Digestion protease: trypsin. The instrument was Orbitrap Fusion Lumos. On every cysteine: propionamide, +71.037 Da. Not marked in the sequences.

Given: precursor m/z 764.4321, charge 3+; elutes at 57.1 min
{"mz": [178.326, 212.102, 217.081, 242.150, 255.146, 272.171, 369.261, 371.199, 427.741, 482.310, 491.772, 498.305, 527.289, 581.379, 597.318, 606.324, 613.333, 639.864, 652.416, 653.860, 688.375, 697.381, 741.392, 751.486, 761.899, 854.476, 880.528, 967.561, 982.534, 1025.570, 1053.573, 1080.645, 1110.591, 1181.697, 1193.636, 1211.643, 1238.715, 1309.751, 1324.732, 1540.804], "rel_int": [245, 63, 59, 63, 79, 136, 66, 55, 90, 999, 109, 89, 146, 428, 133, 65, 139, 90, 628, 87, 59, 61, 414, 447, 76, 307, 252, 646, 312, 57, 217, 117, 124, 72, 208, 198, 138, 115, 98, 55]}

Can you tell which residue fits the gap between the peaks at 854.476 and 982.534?
With a residue mass of 128.059, glutamine (Q) matches the gap of 128.058.

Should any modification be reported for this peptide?
The answer is no.

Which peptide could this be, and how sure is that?
RVIEDQLQAGTLSEVAVPLPR
Est. probability: 0.99

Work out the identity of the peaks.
{"217.081": "int. SE", "242.150": "int. QL", "255.146": "y2-NH3", "272.171": "y2", "369.261": "b3", "371.199": "b6++", "427.741": "b7++", "482.310": "y4", "491.772": "b8++", "498.305": "b4", "527.289": "b9++", "581.379": "y5", "597.318": "b11-H2O++", "606.324": "b11++", "613.333": "b5", "652.416": "y6", "653.860": "b12-H2O++", "697.381": "b13-H2O++", "741.392": "b6", "751.486": "y7", "761.899": "b14-H2O++", "854.476": "b7", "880.528": "y8", "967.561": "y9", "982.534": "b8", "1053.573": "b9", "1080.645": "y10", "1110.591": "b10", "1181.697": "y11", "1193.636": "b11-H2O", "1211.643": "b11", "1238.715": "y12", "1309.751": "y13", "1324.732": "b12", "1540.804": "b14"}

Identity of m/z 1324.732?
You are looking at b12 at m/z 1324.732, which corresponds to the first 12 residues (RVIEDQLQAGTL), charge 1+.

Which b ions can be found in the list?
b3, b4, b5, b6, b7, b8, b9, b10, b11, b12 and b14.

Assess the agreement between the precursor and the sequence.
Against the calculated m/z of 764.4288, the error is +4.4 ppm.

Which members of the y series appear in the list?
y2, y4, y5, y6, y7, y8, y9, y10, y11, y12 and y13.